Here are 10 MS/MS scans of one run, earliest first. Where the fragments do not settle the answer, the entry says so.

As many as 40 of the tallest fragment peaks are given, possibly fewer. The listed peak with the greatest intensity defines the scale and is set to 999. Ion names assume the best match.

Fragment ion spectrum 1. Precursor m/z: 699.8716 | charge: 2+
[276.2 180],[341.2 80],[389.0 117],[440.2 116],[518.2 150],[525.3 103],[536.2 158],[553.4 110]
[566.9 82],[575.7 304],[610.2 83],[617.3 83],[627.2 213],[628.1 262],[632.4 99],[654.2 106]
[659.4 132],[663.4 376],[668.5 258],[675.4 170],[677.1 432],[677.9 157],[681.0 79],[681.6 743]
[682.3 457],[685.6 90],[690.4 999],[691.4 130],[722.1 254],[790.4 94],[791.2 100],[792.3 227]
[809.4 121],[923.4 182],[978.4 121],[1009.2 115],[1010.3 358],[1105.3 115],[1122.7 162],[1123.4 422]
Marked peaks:
y7 722.1
y8 809.4
y9 923.4
y10 1010.3
y11 1123.4
b2 276.2
b3 389.0
b6 677.1
y8-H2O 791.2
y8-NH3 792.3
a11 or y11-H2O 1105.3
prec-H2O++ 690.4
b6 13C 677.9
Likeliest peptide: FQLSNSGPNSTLK[Label:13C(6)] 85%
Monoisotopic mass: 1397.7246 Da; Share of listed intensity explained: 43%; Bond coverage: 5 of 12; Measured neutral mass: 1397.729 Da

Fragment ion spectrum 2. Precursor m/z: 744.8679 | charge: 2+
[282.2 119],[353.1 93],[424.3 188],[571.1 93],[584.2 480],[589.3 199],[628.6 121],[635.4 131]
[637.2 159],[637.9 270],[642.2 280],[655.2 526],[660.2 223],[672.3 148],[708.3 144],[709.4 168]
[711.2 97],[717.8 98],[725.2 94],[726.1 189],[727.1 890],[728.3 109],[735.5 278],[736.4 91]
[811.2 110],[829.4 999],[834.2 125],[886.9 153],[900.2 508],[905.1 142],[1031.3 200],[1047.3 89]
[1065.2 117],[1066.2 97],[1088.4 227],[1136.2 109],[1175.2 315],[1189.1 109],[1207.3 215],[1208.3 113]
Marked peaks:
y2 282.2
y3 353.1
y4 424.3
y5 584.2
y6 655.2
y8 829.4
y9 900.2
y10 1031.3
y11 1088.4
y12 1175.2
y13++ 637.9
b6 589.3
b7 660.2
b9 834.2
b10 905.1
b11 1065.2
b12 1136.2
b13 1207.3
y6-H2O 637.2
y7-NH3 725.2
y8-H2O 811.2
b6-H2O 571.1
b7-H2O 642.2
b11-H2O 1047.3
b11 13C 1066.2
b13 13C 1208.3
Likeliest peptide: TLVSGMASSAC[Carbamidomethyl]AATR[Label:13C(6)] 99%
Monoisotopic mass: 1487.7168 Da; Share of listed intensity explained: 69%; Bond coverage: 11 of 14; Measured neutral mass: 1487.721 Da

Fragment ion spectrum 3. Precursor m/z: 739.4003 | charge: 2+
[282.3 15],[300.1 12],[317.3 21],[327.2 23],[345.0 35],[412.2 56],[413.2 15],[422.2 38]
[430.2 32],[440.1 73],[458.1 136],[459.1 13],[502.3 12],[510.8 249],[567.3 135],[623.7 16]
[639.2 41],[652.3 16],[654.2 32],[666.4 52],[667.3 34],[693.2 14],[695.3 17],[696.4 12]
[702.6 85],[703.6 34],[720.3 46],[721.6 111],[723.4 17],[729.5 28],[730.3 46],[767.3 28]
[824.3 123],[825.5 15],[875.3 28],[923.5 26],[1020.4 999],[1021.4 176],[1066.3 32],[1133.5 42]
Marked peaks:
y3 412.2
y5 639.2
y6 767.3
y7 824.3
y8 923.5
y9 1020.4
y9++ 510.8
y10 1133.5
y10++ 567.3
b4 345.0
b5 458.1
b7 654.2
b11 1066.3
b5-H2O 440.1
b8-H2O 693.2
a5 430.2
prec-H2O++ 730.3
y3 13C 413.2
b5 13C 459.1
y7 13C 825.5
y9 13C 1021.4
Likeliest peptide: SSGLLPVGQQVC[Carbamidomethyl]AR[Label:13C(6)] 99%
Monoisotopic mass: 1476.7814 Da; Share of listed intensity explained: 79%; Bond coverage: 7 of 13; Measured neutral mass: 1476.786 Da

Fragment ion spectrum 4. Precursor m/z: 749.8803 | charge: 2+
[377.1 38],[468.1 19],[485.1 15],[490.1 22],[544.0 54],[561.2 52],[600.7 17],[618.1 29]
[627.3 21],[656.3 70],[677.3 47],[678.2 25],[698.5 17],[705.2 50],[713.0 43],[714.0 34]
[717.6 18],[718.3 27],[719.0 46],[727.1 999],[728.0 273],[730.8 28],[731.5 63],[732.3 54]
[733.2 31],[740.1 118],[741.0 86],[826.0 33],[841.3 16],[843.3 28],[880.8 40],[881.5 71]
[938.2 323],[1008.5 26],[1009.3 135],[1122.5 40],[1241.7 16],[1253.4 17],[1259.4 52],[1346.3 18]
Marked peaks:
y6 656.3
y8 881.5
y9 938.2
y10 1009.3
y11 1122.5
y12++ 627.3
b3 377.1
b4 490.1
b5 561.2
b6 618.1
b8 843.3
b12 1259.4
b5-NH3 544.0
Likeliest peptide: MNMLAGPQPYGVSK[Label:13C(6)] 99%
Monoisotopic mass: 1497.7415 Da; Share of listed intensity explained: 30%; Bond coverage: 7 of 13; Measured neutral mass: 1497.746 Da

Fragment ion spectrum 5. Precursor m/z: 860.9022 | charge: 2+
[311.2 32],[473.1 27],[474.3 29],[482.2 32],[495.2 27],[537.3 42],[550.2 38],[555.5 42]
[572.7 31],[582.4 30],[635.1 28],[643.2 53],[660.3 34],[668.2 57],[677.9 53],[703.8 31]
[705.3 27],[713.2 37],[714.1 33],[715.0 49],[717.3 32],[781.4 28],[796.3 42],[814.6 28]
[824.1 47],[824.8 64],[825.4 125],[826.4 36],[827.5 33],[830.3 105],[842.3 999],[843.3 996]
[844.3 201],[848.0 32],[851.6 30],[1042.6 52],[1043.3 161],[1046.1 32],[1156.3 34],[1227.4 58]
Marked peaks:
y5 482.2
y7 713.2
y10 1043.3
y11 1156.3
y12 1227.4
b7 677.9
b7-H2O 660.3
b9-H2O 830.3
Likeliest peptide: YGAAMALGIC[Carbamidomethyl]C[Carbamidomethyl]AGTGNK[Label:13C(6)] 90%
Monoisotopic mass: 1719.7838 Da; Share of listed intensity explained: 13%; Bond coverage: 5 of 16; Measured neutral mass: 1719.790 Da

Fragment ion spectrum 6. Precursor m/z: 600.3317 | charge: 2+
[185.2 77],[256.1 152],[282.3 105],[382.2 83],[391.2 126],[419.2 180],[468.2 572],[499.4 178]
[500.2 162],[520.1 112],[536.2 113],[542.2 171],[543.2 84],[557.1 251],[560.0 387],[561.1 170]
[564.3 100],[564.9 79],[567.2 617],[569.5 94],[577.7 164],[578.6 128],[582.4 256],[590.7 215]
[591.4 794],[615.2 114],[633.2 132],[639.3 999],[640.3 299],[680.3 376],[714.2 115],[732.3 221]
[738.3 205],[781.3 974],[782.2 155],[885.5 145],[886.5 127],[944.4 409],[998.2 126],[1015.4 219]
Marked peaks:
y2 282.3
y3 468.2
y4 567.2
y5 680.3
y6 781.3
y7 944.4
y8 1015.4
b2 185.2
b3 256.1
b4 419.2
b5 520.1
b6 633.2
b7 732.3
b6-H2O 615.2
b7-H2O 714.2
y6++ or a4 391.2
prec-H2O++ 591.4
y6 13C 782.2
Likeliest peptide: SPAYTLVWTR[Label:13C(6)] 99%
Monoisotopic mass: 1198.6442 Da; Share of listed intensity explained: 55%; Bond coverage: 7 of 9; Measured neutral mass: 1198.649 Da

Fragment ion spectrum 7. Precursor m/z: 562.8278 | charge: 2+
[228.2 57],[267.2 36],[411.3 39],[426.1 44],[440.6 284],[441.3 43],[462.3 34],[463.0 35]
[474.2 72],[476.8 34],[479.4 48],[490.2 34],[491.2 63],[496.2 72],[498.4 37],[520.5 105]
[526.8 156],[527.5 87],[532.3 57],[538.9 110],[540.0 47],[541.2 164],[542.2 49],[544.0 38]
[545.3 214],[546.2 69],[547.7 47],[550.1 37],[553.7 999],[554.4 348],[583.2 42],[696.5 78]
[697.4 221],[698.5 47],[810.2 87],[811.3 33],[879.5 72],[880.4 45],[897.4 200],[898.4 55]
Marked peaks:
y2 267.2
y4 479.4
y6 697.4
y7 810.2
y8 897.4
b2 228.2
y4-NH3 462.3
y8-H2O 879.5
b4-NH3 411.3
b5-H2O 541.2
prec-H2O++ 553.7
y6 13C 698.5
y7 13C 811.3
y8 13C 898.4
Likeliest peptide: LNSLMSLVNK[Label:13C(6)] 99%
Monoisotopic mass: 1123.6367 Da; Share of listed intensity explained: 48%; Bond coverage: 5 of 9; Measured neutral mass: 1123.641 Da

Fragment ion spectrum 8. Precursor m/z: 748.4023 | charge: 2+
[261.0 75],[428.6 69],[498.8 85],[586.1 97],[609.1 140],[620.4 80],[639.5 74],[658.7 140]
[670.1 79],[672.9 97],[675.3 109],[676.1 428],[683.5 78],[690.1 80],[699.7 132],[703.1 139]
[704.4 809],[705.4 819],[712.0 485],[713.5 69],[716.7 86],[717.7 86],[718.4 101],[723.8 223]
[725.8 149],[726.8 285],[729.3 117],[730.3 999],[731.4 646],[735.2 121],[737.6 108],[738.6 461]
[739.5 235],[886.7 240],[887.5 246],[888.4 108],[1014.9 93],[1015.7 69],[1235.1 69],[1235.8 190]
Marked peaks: -
Likeliest peptide: unknown
Measured neutral mass: 1494.790 Da

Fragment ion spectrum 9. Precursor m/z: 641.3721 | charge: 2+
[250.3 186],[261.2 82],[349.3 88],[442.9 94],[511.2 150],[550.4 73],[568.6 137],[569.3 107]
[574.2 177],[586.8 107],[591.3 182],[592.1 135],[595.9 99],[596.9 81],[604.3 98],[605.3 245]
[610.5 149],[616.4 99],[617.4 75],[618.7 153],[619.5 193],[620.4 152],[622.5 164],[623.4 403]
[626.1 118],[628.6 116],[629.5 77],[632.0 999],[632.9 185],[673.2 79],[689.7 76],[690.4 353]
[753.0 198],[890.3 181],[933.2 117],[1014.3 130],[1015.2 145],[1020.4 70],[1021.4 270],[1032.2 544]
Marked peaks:
y3 349.3
y5 591.3
y6 690.4
y8 890.3
y9 1021.4
y9++ 511.2
b8 933.2
b9 1032.2
b9-H2O 1014.3
b9-NH3 1015.2
b5-H2O or y5-NH3 574.2
prec-H2O++ 632.0
Likeliest peptide: FLMSLVNQVPK[Label:13C(6)] 99%
Monoisotopic mass: 1280.7258 Da; Share of listed intensity explained: 47%; Bond coverage: 6 of 10; Measured neutral mass: 1280.730 Da

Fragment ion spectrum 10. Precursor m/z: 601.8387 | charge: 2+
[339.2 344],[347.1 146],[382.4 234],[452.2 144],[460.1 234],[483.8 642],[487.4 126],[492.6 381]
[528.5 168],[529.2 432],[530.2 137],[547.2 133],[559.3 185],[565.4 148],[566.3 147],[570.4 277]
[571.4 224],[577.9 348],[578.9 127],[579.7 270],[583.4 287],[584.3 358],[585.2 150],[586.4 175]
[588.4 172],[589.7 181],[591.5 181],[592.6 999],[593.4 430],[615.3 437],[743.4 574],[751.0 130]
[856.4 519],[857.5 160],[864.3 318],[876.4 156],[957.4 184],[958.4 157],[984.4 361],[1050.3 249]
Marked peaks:
y2 339.2
y3 452.2
y4 615.3
y5 743.4
y6 856.4
y7 984.4
y7++ 492.6
y8++ 528.5
b3 347.1
b4 460.1
b7 864.3
b8 1050.3
prec-H2O++ 592.6
y6 13C 857.5
Likeliest peptide: FAQLQYLWK[Label:13C(6)] 99%
Monoisotopic mass: 1201.6591 Da; Share of listed intensity explained: 46%; Bond coverage: 8 of 8; Measured neutral mass: 1201.663 Da

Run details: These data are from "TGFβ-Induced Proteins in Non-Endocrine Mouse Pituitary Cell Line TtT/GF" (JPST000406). Sample source (organism): Mus musculus. The study asks which proteins are induced by TGFβ in the mouse pituitary cell line TtT/GF, which has folliculostellate and pericyte-like properties. SILAC was used: vehicle-treated cells in light medium were mixed with heavy-labelled cells treated with TGFβ or with the TGFβ receptor I inhibitor SB431542, in three experiments, with fractionated samples measured twice. Experimental condition: strain: TtT/GF; material: cultured cells; silac mix: vehicle (light) and SB431542 TGFβ receptor I inhibitor (heavy); fraction: fraction 21. The digestion used trypsin. MS/MS acquired on LTQ Orbitrap. Fragments were measured at unit resolution, so match them within 0.5 m/z.